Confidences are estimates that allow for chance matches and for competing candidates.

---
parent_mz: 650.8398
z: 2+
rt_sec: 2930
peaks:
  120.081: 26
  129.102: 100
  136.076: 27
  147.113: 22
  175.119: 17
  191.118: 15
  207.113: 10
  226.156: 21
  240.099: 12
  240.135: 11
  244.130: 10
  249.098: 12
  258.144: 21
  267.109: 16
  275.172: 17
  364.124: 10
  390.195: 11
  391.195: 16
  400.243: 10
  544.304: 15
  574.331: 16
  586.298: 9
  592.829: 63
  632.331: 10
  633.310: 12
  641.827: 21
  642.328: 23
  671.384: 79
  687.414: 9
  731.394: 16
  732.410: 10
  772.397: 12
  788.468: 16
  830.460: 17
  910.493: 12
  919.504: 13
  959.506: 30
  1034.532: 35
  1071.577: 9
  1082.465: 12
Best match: [Gln->pyro-Glu]-QQFDKPSVVNR, 85%
Modified residues: cyclisation to pyroglutamate on the N-terminus | Calculated mass: 1299.6571 Da | Error: +6.1 ppm | Matched intensity: 27% | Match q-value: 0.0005 | Source protein: Small ribosomal subunit protein bS21 (rpsU, A0A3E4L322) | Neutral mass: 1299.665 Da | Residues whose order the peaks leave open: Q1-Q2, F3-D4, S7-N10
Ions assigned:
671.38  y6+
120.08  immonium F
642.33  parent-NH3++
641.83  parent-H2O++
175.12  y1+
574.33  y5+
391.20  internal FDK
240.10  b2+
400.24  y7++
Likely co-fragmented peptide: EHDMTILQTGR (2+), giving b2+ 267.11, y6+ 687.41, y7+ 788.47, y8+ 919.50, y9+ 1034.53

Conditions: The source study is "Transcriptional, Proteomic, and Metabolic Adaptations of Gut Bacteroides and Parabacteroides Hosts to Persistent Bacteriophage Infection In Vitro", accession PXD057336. Proteolytic enzyme: trypsin. Acquisition details: instrument Orbitrap Exploris 480, fragmentation HCD.